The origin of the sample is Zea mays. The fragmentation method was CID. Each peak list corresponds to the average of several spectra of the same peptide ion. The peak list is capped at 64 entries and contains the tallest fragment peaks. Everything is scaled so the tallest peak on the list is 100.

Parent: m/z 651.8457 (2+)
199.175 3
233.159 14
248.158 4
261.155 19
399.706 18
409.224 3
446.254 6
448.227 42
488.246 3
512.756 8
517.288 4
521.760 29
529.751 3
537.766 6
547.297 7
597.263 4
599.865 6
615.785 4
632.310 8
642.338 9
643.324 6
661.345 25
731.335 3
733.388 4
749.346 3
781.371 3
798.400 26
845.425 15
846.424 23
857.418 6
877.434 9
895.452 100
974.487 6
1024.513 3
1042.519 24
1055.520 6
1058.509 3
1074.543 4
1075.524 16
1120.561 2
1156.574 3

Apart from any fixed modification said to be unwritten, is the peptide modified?
No modification to report.

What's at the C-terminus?
K, that is, lysine.

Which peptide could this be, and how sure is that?
FIFPHNTPTTK
Chance of being right: 99%

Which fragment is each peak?
233.159: a2 | 248.158: y2 | 261.155: b2 | 399.706: y7^2+ | 446.254: y4 | 448.227: y8^2+ | 512.756: y9-H2O^2+ | 521.760: y9^2+ | 547.297: y5 | 642.338: b5 | 643.324: precursor-NH3^2+ | 661.345: y6 | 781.371: y7-NH3 | 798.400: y7 | 857.418: b7 | 877.434: y8-H2O | 895.452: y8 | 1024.513: y9-H2O | 1042.519: y9 | 1055.520: b9 | 1156.574: b10

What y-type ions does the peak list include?
y2, y4, y5, y6, y7, y8 and y9.

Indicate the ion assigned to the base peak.
Ion y8 is the peak at m/z 895.452: the last 8 residues (PHNTPTTK), charge 1+.

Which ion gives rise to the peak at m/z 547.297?
The ion y5 accounts for m/z 547.297: the last 5 residues (TPTTK), charge 1+.

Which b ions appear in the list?
b2, b5, b7, b9 and b10.